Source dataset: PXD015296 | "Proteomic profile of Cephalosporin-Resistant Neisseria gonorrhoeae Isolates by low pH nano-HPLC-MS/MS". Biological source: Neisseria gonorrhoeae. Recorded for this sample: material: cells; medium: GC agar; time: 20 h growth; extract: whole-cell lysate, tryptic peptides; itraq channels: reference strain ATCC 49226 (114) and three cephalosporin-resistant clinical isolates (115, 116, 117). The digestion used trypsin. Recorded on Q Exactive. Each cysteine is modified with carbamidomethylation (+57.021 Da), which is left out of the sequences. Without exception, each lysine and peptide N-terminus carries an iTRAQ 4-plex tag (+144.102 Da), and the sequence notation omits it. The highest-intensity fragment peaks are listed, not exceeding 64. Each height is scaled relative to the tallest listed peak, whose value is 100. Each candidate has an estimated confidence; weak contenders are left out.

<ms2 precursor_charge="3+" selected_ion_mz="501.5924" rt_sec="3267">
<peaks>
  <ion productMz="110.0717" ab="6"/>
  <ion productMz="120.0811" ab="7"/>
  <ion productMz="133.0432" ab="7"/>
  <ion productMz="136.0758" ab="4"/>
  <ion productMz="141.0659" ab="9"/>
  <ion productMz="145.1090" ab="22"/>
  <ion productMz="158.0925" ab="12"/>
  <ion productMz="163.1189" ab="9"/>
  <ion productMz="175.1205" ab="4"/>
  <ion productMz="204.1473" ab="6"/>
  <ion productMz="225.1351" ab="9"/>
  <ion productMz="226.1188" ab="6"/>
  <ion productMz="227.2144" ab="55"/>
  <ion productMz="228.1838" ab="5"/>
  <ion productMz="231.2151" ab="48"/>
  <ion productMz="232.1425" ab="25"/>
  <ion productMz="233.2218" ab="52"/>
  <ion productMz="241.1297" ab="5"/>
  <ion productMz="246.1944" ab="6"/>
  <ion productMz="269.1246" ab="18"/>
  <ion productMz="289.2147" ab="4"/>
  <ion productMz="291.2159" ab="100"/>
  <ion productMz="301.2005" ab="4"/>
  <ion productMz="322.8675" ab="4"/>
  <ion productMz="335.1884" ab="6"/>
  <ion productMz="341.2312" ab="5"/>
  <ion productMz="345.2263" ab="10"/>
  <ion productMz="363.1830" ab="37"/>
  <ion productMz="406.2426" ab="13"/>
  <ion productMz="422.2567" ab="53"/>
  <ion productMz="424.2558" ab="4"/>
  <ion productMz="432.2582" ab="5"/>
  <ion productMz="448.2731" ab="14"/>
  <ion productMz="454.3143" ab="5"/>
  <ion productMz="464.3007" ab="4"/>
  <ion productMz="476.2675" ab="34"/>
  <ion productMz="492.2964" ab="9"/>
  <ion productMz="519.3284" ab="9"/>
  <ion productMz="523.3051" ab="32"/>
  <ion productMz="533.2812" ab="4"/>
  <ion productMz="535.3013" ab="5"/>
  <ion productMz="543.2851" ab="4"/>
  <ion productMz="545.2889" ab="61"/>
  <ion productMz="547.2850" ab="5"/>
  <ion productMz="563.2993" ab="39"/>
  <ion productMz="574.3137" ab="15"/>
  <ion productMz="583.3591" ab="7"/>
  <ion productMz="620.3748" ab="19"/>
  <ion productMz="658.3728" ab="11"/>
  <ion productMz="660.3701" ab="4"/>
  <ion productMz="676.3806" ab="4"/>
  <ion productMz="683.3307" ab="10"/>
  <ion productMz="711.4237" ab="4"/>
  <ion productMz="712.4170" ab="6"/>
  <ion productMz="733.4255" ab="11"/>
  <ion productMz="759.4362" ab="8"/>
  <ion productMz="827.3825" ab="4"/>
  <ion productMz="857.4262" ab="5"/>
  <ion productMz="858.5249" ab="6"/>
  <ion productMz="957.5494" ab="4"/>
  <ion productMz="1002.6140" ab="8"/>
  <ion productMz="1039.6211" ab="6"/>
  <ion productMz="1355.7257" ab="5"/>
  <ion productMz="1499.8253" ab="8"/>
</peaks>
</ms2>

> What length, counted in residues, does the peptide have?
11 residues.

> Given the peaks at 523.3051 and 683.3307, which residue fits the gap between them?
With a residue mass of 160.0306, cysteine (C) with carbamidomethylation matches the gap of 160.0256.

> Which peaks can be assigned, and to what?
| m/z | ion |
|---|---|
| 291.22 | y1 +K |
| 422.26 | y2 +M |
| 523.31 | y3 +T |
| 683.33 | y4 +C |
| 827.38 | y6 +GS |
| 232.14 | b1 +S |
| 363.18 | b2 +M |
| 476.27 | b3 +I |
| 563.30 | b4 +S |
| 676.38 | b5 +L |
| 545.29 | b4-H2O |
| 658.37 | b5-H2O |
| 204.15 | a1 |
| 335.19 | a2 |
| 448.27 | a3 |
| 535.30 | a4 |
| 133.04 | immonium C(cam) |
| 145.11 | cleaved tag |

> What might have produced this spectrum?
{"SMISLGSCTMK": "confident, 99%"}

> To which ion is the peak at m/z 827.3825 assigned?
m/z 827.3825 is due to y6, that is, the last 6 residues (GSCTMK), charge 1+.